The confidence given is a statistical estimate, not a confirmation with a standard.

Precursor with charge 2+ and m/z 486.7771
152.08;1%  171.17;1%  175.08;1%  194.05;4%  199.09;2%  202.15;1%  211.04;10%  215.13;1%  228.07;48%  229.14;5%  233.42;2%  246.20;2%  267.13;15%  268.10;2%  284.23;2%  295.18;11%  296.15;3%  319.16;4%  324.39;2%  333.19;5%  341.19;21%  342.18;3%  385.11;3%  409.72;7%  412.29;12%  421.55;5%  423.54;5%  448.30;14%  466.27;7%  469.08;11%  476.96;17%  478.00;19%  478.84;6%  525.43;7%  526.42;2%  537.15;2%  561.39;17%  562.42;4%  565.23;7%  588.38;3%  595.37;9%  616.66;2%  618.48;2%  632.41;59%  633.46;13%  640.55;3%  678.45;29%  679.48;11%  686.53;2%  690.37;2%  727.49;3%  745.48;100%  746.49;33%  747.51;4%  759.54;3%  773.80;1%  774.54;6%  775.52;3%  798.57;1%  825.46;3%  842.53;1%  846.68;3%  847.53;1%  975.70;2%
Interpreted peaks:
246.20 y2 +AR
333.19 y3 +S
448.30 y4 +D
561.39 y5 +L
632.41 y6 +A
745.48 y7 +I
228.07 b2 +VQ
341.19 b3 +I
412.29 b4 +A
525.43 b5 +L
640.55 b6 +D
211.04 b2-NH3
478.00 prec-H2O^2+
526.42 b5 13C
562.42 y5 13C
633.46 y6 13C
746.49 y7 13C
Suggested sequence: VQIALDSAR
Confidence in the match: high, 99%
Next best: n/a
Modified residues: none
Calculated mass: 971.5400 Da
Precursor mass error: -0.4 ppm
Share of listed intensity explained: 63%
Backbone bonds with an ion: 6 of 8

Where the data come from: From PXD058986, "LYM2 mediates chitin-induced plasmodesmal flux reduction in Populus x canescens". Derived from Populus tremula x Populus alba. Sample conditions: strain: INRA 717-1B4; material: leaf; extract: chitin bead affinity pull-down, SDS-PAGE gel slice in-gel tryptic digest. The sample was digested using trypsin. MS used: LTQ Orbitrap Velos. Fragment m/z values are accurate only to about 0.5.